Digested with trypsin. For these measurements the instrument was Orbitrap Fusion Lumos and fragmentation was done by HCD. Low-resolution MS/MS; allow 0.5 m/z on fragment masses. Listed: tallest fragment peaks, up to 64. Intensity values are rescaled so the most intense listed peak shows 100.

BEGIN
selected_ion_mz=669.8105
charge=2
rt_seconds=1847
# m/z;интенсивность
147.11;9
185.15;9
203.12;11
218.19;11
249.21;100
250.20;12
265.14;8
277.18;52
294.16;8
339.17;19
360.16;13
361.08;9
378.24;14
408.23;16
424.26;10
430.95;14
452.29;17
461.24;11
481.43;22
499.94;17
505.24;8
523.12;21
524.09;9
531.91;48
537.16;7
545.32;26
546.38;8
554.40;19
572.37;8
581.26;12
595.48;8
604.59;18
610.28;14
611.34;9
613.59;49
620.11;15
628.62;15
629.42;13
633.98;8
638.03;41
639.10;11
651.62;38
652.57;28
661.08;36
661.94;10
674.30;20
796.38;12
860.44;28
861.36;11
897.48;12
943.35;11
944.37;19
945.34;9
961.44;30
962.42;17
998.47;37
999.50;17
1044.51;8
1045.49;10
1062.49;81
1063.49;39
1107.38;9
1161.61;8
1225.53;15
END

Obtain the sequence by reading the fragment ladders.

Charge 2+ and m/z 669.8105 put the neutral mass of the precursor at 1337.606 Da.

y series, C-terminal residue first, counted from water plus a proton (19.018):
y1 147.11: +128.09 = K/Q
y2 294.16: +147.05 = a gap consistent with F, or M(+15.99)
y3 408.23: +114.07 = N
y4 545.32: +137.09 = H
y5 674.30: +128.98 = E
y6 860.44: +186.14 = W
y7 961.44: +101.00 = T
y8 1062.49: +101.05 = T
y9 1225.53: +163.04 = Y
How far from the last y ion to MH+? 113.08 = L/I

The b ions, taken from the N-terminus, build up from a proton (1.007):
b2 277.18: +276.17 = a gap, perhaps E + F, or E + M(+15.99), or L/I + Y
b3 378.24: +101.06 = T
b 1045.49: +667.25 = a gap, not read here
Last b ion to MH+ minus water: 275.11 = a gap, perhaps C(+57.02) + D, or F + K/Q, or K/Q + M(+15.99)

Putting the steps together: LYTTWEHN<gap 147.05>(K/Q). This is not a full sequence. Each L may be isoleucine.

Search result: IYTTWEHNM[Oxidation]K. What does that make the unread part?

M[Oxidation] weighs 147.035, for the gap of 147.05.
Whole peptide: calculated 1337.607 Da, measured 1337.606.

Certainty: 99%
Explained peaks:
y(1): 147.11
y(2): 294.16
y(3): 408.23
y(4): 545.32
y(5): 674.30
y(6): 860.44
y(6)++: 430.95
y(7): 961.44
y(7)++: 481.43
y(8): 1062.49
y(8)++: 531.91
y(9): 1225.53
y(9)++: 613.59
b(2): 277.18
b(3): 378.24
b(8): 1045.49
y(7)-NH3: 944.37
y(8)-H2O: 1044.51
b(3)-H2O: 360.16
b(4)-H2O: 461.24
a(2): 249.21
precursor-H2O++: 661.08
y(4) isotope: 546.38
y(6) isotope: 861.36
y(7)-NH3 isotope: 945.34
y(7) isotope: 962.42
y(8) isotope: 1063.49